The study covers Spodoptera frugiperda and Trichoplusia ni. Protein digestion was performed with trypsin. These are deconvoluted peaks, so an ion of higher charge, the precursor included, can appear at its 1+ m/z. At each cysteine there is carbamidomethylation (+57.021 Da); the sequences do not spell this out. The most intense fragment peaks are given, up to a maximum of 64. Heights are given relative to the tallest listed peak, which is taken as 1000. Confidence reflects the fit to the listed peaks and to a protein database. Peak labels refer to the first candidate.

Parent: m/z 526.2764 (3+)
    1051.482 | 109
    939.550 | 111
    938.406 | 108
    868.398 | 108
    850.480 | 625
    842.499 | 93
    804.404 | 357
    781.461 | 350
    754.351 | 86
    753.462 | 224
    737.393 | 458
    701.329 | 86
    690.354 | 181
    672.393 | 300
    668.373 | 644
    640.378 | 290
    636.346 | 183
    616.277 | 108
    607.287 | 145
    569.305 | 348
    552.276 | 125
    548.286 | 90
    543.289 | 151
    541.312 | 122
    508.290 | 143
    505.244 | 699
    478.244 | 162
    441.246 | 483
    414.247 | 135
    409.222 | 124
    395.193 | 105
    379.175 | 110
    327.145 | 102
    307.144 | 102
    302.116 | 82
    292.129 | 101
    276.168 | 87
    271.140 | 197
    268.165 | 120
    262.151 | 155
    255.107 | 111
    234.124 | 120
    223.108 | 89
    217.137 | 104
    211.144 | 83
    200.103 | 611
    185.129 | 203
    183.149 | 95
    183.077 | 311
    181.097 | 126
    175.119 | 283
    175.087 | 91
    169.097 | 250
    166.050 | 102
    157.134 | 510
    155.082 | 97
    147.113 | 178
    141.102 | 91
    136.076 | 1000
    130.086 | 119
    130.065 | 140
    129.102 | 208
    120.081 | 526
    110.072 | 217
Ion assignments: y1+ +K = 147.113, y5+ = 505.244, b5+ = 569.305, b6+ +V = 668.373, b7+ +I = 781.461, y1-H2O+ = 129.102, y1-NH3+ = 130.086, y5-CH4SO+ = 441.246, y6-NH3+ = 616.277, b2-NH3+ = 255.107, b5-NH3+ = 552.276, a5+ = 541.312, a6+ = 640.378, a7+ = 753.462, int PGM[Oxidation] = 302.116, Y immonium = 136.076
Top candidate: DRPSLVIYQPGM[Oxidation]GK [90%]
PTMs: oxidation on M12
Formula: C69H113N19O21S
Theoretical neutral mass: 1575.8079 Da
Explained intensity: 36%
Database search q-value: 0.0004
Measured neutral mass: 1575.807 Da
Stretches of unproven order: D1-L5, Y8-Q9, P10-G13